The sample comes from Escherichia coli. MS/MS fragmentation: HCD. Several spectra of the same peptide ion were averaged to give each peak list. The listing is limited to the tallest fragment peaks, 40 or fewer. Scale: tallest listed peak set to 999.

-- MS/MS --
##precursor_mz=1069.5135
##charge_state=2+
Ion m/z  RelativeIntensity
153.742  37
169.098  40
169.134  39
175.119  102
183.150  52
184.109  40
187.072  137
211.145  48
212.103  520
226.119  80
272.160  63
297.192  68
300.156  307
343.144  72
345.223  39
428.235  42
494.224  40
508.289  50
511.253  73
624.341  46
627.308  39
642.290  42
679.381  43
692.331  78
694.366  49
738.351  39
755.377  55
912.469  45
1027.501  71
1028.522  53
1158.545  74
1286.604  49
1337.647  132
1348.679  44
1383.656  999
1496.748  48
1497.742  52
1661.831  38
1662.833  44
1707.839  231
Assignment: GEIMPNIPQMS(+27.99)AFWYAVR (confident, 99%)
Chemical formula: C98H144N24O26S2 | Explained intensity: 81% | Source protein: Maltose/maltodextrin-binding periplasmic protein (malE, P0AEX9) | Protein positions: 353-370 | Organism: Escherichia coli | Order taken from the database: G1-E2, P5-N6, A12-F13, A16-V17
Fragment annotation: 175.12 = y1; 183.15 = IP-CO internal; 184.11 = PN-CO internal; 187.07 = b2; 211.15 = IP internal; 212.10 = PN internal; 226.12 = PQ internal; 272.16 = a3; 300.16 = b3; 343.14 = MPN internal; 345.22 = y3; 508.29 = y4; 642.29 = b6; 692.33 = y11++; 694.37 = y5; 738.35 = b7-NH3; 755.38 = b7; 912.47 = y7; 1027.50 = y8; 1158.55 = y9; 1286.60 = y10; 1383.66 = y11; 1496.75 = y12; 1497.74 = y12 13C; 1707.84 = y14